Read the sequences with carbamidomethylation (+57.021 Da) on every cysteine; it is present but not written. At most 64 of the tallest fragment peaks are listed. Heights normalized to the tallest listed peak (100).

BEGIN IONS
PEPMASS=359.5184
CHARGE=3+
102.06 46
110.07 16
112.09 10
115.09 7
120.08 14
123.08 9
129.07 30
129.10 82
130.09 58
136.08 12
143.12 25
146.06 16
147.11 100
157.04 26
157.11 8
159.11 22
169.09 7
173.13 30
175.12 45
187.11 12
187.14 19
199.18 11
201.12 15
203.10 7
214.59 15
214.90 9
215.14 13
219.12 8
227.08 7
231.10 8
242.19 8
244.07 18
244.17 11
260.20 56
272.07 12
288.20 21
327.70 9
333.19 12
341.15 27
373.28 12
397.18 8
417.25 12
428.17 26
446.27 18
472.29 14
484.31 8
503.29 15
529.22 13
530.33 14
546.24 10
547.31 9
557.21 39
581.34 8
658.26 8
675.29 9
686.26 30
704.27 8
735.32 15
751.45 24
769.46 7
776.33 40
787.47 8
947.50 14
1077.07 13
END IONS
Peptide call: ECREEILK - very strong
Molecular formula: C44H77N13O16S
Bonds covered: 5 of 7
Order not shown by the fragments: R3-E5
Peak annotations:
ion	m/z
a1	102.06
imm. R-NH3	112.09
y1-H2O	129.10
y1-NH3	130.09
y1	147.11
y3²⁺	187.14
b3-H2O²⁺	214.59
y2-H2O	242.19
y2	260.20
b2-H2O	272.07
y3	373.28
b3-H2O	428.17
y4-H2O	484.31
b4-H2O	557.21
b5-H2O	686.26
b5	704.27
y6-H2O	769.46
y6	787.47
y7	947.50

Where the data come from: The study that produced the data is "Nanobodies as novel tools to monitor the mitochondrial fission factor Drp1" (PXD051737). Species of origin: Homo sapiens. The sample: strain: U2OS; material: cell lysate pull-down (bound fraction); extract: nanotrap immunoprecipitation. Protease used: trypsin. For these measurements the instrument was Q Exactive HF. These are deconvoluted peaks, so an ion of higher charge, the precursor included, can appear at its 1+ m/z.